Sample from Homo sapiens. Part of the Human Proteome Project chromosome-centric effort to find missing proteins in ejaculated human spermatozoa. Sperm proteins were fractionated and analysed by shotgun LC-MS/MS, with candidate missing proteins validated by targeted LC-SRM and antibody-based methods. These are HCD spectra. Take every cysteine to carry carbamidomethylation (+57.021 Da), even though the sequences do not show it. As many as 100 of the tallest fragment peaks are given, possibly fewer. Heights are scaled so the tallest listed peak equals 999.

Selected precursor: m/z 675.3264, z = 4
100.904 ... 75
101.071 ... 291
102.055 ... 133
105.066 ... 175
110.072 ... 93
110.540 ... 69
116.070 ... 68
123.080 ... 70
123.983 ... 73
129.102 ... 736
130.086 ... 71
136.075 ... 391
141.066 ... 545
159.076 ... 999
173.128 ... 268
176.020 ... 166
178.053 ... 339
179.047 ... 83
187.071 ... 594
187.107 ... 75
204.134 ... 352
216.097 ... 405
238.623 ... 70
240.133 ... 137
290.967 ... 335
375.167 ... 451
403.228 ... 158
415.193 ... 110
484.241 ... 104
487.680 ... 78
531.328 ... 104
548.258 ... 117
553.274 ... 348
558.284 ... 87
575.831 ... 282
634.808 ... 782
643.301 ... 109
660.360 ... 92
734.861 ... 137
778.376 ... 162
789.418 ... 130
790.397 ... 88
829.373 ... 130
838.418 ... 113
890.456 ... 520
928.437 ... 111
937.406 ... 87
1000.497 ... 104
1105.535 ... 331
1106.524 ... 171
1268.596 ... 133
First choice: GEN(deam)GVQKDVSQSSIYSQTEEKAQGK (90%) / GENGVQ(deam)KDVSQSSIYSQTEEKAQGK (10%)
Modifications: deamidation on N3; Chemical formula: C111H180N32O46; Theoretical neutral mass: 2697.2729 Da; Share of listed intensity explained: 64%; Backbone bonds with an ion: 13 of 24; Source protein: Semenogelin-1 (SEMG1, P04279); Precursor neutral mass: 2697.276 Da
Fragment ions, assuming the first: y2 +GK 204.134, y4 +AQ 403.228, y5 +K 531.328, y6 +E 660.360, y7 +E 789.418, y8 +T 890.456, y10 +SQ 1105.535, y10 2+ 553.274, y11 +Y 1268.596, y11 2+ 634.808, y13 2+ +SI 734.861, y14 2+ +S 778.376, b2 +GE 187.071, b8 829.373, b8 2+ 415.193, b9 +V 928.437, y1-H2O 129.102, y1-NH3 130.086, y2-NH3 187.107, y9-H2O 1000.497, a2 159.076, int. SQ 216.097, imm(Q) 101.071, imm(E) 102.055, imm(Y) 136.075